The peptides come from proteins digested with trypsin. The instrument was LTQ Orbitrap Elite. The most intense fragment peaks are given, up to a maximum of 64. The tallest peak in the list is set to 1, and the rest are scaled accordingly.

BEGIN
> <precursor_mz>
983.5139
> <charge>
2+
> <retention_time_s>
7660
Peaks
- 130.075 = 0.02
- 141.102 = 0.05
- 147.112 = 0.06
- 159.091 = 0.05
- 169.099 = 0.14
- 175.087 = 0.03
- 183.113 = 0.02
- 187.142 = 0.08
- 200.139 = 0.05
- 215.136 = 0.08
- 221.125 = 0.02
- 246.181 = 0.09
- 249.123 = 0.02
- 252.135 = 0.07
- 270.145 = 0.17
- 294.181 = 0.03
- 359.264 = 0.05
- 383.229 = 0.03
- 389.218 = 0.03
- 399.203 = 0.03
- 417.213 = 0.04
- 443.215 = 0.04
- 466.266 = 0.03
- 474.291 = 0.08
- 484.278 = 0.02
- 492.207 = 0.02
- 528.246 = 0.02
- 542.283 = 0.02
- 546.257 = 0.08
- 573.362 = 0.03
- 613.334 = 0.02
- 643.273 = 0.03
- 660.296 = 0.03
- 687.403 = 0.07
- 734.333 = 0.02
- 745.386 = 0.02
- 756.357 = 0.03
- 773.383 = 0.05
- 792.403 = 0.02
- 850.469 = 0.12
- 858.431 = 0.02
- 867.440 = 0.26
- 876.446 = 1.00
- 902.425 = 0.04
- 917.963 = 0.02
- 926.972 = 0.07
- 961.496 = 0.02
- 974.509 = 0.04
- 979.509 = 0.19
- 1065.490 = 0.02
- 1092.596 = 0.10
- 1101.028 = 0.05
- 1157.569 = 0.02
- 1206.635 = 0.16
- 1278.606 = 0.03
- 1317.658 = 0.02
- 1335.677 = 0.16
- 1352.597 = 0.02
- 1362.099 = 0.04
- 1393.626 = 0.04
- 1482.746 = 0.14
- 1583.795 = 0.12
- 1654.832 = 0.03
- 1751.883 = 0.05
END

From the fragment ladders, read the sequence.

The 2+ precursor at m/z 983.5139 corresponds to a neutral mass of 1965.013 Da.

For the y series, read from the C-terminus and start from water plus a proton (19.018):
y1 147.112: +128.094 = K
y2 246.181: +99.069 = V
y3 359.264: +113.083 = L/I
y4 474.291: +115.027 = D
y5 573.362: +99.071 = V
y6 687.403: +114.041 = N
y7 850.469: +163.066 = Y
y8 979.509: +129.040 = E
y9 1092.596: +113.087 = L/I
y10 1206.635: +114.039 = N
y11 1335.677: +129.042 = E
y12 1482.746: +147.069 = F
y13 1583.795: +101.049 = T
y14 1654.832: +71.037 = A
y15 1751.883: +97.051 = P
The last y ion falls 214.14 short of MH+, which corresponds to a gap that could be L/I + T

b series read N-terminus first; origin at a proton (1.007):
b2 215.136: +214.129 = a gap that could be L/I + T
b4 383.229: +168.093 = a gap that could be A + P
b5 484.278: +101.049 = T

From these steps alone: [214.129 Da]PATFENLEYNVDLVK. L is written for L/I.

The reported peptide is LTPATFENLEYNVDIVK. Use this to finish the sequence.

The gap of 214.129 is LT, calculated 214.132.
Calculated mass 1965.010 Da; observed 1965.013 Da.

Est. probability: 0.99
Fragment ions:
internal PA-CO 141.102
y(1) 147.112
internal PA 169.099
a(2) 187.142
b(2) 215.136
y(2) 246.181
internal TF 249.123
internal TPA-H2O 252.135
internal TPA 270.145
b(3)-H2O 294.181
y(3) 359.264
b(4) 383.229
internal PATF 417.213
b(5)-H2O 466.266
y(4) 474.291
b(5) 484.278
internal TFEN 492.207
internal PATFE 546.257
y(5) 573.362
b(6)-H2O 613.334
internal PATFEN 660.296
y(6) 687.403
y(13)^2 792.403
y(7) 850.469
y(15)-H2O^2 867.440
y(15)^2 876.446
y(16)-H2O^2 917.963
y(16)^2 926.972
y(8)-H2O 961.496
precursor-H2O^2 974.509
y(8) 979.509
y(9) 1092.596
y(10) 1206.635
y(11)-H2O 1317.658
y(11) 1335.677
y(12) 1482.746
y(13) 1583.795
y(14) 1654.832
y(15) 1751.883